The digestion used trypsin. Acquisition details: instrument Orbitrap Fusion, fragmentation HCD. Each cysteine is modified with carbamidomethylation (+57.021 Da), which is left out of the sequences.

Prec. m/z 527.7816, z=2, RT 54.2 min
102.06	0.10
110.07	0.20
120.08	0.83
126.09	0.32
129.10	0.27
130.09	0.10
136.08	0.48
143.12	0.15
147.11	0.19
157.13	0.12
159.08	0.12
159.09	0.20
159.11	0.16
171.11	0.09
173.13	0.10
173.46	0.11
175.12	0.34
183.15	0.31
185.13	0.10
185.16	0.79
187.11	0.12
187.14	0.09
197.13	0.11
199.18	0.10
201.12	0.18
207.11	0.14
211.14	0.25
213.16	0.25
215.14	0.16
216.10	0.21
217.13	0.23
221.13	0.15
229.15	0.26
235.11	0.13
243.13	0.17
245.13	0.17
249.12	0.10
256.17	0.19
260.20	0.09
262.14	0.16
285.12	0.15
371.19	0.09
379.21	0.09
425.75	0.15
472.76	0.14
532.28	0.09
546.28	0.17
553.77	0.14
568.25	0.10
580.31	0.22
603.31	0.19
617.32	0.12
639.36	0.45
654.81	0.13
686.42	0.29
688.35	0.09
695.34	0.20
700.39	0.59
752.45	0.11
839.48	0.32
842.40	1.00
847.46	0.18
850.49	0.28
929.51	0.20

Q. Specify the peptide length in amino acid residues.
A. Residue count: 8.

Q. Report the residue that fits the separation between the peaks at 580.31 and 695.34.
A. The step is 115.03; aspartate (D) has residue mass 115.03 and matches it.

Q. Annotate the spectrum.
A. imm E (102.06), imm F (120.08), imm Y (136.08), y1 (175.12), a2 (185.16), b2 (213.16), y4 (580.31), y5 (695.34), y6 (842.40)

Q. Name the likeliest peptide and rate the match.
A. LVFDYLER
Conf.: 0.98
Apparently also in the isolation window: TNSILFFGR (2+, m/z 527.79): b2 (216.10), y3 (379.21), y5 (639.36), y6 (752.45), y7 (839.48)